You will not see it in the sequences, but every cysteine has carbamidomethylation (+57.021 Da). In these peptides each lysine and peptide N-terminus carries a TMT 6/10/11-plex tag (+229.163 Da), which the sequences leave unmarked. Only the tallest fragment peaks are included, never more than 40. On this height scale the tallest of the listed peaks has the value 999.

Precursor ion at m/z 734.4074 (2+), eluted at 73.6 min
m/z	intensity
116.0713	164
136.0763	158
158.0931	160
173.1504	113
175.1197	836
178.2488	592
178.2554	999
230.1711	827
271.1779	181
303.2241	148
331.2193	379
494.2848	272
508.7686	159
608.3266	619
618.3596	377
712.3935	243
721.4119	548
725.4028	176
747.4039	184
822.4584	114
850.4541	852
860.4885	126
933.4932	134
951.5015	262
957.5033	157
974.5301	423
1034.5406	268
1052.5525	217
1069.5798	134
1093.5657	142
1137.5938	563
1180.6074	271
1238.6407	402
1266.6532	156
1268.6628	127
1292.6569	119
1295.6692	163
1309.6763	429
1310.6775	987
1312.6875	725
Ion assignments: 136.0763 [Y immonium]; 158.0931 [y1-NH3]; 175.1197 [y1]; 230.1711 [whole tag]; 271.1779 [y2-NH3]; 303.2241 [a1]; 331.2193 [b1]; 494.2848 [b2]; 608.3266 [b3]; 618.3596 [y5]; 721.4119 [b4]; 725.4028 [precursor-H2O(2+)]; 747.4039 [y6]; 822.4584 [a5]; 850.4541 [b5]; 860.4885 [y7]; 933.4932 [b6-H2O]; 951.5015 [b6]; 957.5033 [y8-NH3]; 974.5301 [y8]; 1034.5406 [b7-H2O]; 1052.5525 [b7]; 1137.5938 [y9]; 1180.6074 [b8]
Match: TYNLETTQIR, probability 0.99
Modifications: only the fixed ones
Molecular formula: C61[13C]4H107N16[15N]O21
Calculated monoisotopic mass: 1466.7932 Da
Precursor error: +4.8 ppm
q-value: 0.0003
Protein match: 2-hydroxyglutaryl-CoA dehydratase D-component (Dhaf_3912, B8FSD9)
Protein's organism: Desulfitobacterium hafniense
Neutral mass: 1466.800 Da
Residues whose order the peaks leave open: none

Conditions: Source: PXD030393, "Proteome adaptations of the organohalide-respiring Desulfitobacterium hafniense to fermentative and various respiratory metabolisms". Sample organism: Desulfitobacterium hafniense DCB-2. Recorded for this sample: strain: DCB-2; material: cells; extract: OFF-Gel peptide fraction; fraction: 08. Digested with trypsin. Instrument = Orbitrap Fusion Lumos; fragmentation = HCD.